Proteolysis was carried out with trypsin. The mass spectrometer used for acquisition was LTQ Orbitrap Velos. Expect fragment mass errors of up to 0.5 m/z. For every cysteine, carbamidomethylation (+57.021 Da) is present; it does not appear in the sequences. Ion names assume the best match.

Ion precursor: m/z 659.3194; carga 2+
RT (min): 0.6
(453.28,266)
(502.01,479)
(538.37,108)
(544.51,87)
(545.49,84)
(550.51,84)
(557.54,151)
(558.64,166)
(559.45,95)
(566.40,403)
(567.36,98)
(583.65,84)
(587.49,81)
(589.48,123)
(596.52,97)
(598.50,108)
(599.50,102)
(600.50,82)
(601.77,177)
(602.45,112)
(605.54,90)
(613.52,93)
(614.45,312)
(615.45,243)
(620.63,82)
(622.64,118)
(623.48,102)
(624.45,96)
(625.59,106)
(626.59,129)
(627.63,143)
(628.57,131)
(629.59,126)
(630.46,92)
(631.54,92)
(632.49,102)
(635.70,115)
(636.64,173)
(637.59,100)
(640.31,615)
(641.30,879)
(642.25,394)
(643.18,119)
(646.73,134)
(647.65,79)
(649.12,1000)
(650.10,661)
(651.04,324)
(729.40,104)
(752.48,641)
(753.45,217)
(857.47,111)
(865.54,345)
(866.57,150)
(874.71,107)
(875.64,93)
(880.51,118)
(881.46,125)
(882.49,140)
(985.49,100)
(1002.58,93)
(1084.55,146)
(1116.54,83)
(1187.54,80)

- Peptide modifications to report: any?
  Negative.

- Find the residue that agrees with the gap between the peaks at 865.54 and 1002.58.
  Gap: 137.04 | Match: histidine (H) | Residue mass: 137.06

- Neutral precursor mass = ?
  Using (m/z − 1.00728) × 2, the mass is 1316.624 Da.

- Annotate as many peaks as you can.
  589.48 [y5], 752.48 [y6 +Y], 865.54 [y7 +I], 1002.58 [y8 +H], 502.01 [y8²⁺], 453.28 [b4], 729.40 [b6 +IY], 857.47 [b7 +Q], 985.49 [b8 +Q], 1084.55 [b9 +V], 566.40 [b5 or y9²⁺], 753.45 [y6 isotope], 866.57 [y7 isotope]

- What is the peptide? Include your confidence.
  DAEHIYQQVSK
ID confidence: 99%
Runners-up: none